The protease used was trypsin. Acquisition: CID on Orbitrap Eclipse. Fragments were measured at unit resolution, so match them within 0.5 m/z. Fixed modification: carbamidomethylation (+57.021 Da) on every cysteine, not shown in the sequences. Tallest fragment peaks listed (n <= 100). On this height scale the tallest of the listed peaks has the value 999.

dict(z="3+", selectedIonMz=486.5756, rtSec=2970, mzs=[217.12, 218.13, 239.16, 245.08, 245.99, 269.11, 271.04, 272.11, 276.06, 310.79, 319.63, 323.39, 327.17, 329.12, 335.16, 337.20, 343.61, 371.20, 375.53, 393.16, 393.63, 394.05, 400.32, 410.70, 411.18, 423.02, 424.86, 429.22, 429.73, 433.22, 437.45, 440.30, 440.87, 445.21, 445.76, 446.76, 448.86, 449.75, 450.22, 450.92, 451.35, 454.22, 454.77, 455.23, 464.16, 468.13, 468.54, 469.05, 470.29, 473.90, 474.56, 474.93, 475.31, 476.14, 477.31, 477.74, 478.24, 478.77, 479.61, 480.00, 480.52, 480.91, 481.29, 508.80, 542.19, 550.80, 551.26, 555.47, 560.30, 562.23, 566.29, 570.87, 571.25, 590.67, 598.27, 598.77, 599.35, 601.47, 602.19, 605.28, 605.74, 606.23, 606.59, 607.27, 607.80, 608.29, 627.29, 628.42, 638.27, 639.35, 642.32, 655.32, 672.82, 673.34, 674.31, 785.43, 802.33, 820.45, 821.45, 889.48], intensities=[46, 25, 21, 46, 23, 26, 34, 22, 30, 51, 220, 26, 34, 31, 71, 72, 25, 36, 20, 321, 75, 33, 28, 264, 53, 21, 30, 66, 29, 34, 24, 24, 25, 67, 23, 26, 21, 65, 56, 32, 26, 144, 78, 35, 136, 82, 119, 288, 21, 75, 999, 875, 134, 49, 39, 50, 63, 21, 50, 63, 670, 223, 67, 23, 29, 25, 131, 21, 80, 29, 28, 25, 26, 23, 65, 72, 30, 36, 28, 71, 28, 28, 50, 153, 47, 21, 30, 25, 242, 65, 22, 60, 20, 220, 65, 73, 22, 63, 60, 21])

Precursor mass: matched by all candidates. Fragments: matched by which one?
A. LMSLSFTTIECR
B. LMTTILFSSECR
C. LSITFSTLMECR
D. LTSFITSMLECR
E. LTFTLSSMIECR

B, peptide LMTTILFSSECR. Count the b and y ions that match: 6 for A, 16 for B, 5 for C, 5 for D and 3 for E.

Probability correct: 0.99
Matched peaks: 335.16 = y2+; 464.16 = y3+; 551.26 = y4+; 638.27 = y5+; 319.63 = y5++; 785.43 = y6+; 393.16 = y6++; 607.27 = y10++; 245.08 = b2+; 560.30 = b5+; 820.45 = b7+; 410.70 = b7++; 454.22 = b8++; 217.12 = a2+; 480.52 = precursor-H2O+++; 639.35 = y5+ 13C